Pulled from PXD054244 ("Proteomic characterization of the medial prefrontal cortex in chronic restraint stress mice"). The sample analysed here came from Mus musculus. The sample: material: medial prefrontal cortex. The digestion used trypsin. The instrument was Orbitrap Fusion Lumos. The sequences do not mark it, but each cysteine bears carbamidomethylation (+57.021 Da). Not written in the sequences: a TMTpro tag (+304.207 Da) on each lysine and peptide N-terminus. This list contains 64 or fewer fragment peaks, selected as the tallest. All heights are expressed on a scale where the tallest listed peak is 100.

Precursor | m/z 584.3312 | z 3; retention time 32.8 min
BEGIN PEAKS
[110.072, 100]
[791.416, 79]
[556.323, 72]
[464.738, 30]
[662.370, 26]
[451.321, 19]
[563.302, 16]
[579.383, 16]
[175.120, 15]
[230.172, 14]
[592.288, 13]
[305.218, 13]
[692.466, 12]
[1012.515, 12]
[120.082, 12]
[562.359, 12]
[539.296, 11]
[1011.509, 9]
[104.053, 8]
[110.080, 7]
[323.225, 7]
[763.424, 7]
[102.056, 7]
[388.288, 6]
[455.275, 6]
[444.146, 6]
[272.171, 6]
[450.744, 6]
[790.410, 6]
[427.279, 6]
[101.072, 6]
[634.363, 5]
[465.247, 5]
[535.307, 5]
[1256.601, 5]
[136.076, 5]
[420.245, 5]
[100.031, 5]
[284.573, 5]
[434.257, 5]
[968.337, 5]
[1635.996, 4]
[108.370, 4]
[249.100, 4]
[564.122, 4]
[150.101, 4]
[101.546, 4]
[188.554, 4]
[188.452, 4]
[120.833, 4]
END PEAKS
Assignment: EEVEHMIQK
How sure: 0.99
Molecular formula: C64[13C]14H129N15[15N]4O23S
Calculated mass: 1749.9581 Da
Bond coverage: 8 of 8
Marked peaks: 101.072 [immonium Q], 102.056 [immonium E], 104.053 [immonium M], 110.072 [immonium H], 305.218 [intact tag], 434.257 [b1], 451.321 [y1], 464.738 [b5²⁺], 535.307 [a2], 562.359 [y2-NH3], 563.302 [b2], 579.383 [y2], 662.370 [b3], 692.466 [y3], 791.416 [b4]